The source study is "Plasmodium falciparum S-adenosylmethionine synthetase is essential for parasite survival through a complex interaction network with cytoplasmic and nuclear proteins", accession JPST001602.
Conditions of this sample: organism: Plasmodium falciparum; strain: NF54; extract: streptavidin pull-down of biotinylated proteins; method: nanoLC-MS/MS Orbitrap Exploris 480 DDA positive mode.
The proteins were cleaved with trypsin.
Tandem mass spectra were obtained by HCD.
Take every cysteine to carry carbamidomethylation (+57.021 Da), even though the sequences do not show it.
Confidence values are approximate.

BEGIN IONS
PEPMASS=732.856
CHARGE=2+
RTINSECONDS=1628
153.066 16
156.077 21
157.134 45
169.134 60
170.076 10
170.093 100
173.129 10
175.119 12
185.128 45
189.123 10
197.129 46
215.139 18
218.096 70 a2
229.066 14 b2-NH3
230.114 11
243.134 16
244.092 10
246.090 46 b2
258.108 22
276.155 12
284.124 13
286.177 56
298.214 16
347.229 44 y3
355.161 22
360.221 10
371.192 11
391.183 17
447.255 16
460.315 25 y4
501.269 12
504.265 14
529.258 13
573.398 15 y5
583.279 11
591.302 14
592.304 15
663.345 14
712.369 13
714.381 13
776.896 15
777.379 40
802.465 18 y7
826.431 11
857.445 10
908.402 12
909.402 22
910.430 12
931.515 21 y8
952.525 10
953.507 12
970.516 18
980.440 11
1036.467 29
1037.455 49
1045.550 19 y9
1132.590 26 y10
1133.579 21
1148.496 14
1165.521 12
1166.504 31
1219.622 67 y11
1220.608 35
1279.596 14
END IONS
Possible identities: {"NMSSNENDIISLK": "secure, 99%"}
Elemental formula: C59H101N17O24S | Explained intensity: 25% | Backbone bonds with an ion: 8 of 12 | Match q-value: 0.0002 | Stretches of unproven order: N1-M2, N7-D8, S11-K13
Probable co-eluting peptide: ALIEGAMGESIDEK (2+, m/z 731.86): b2 185.128, y2 276.155, b3 298.214, y3 391.183, y4 504.265, y5 591.302, y8 908.402, y10 1036.467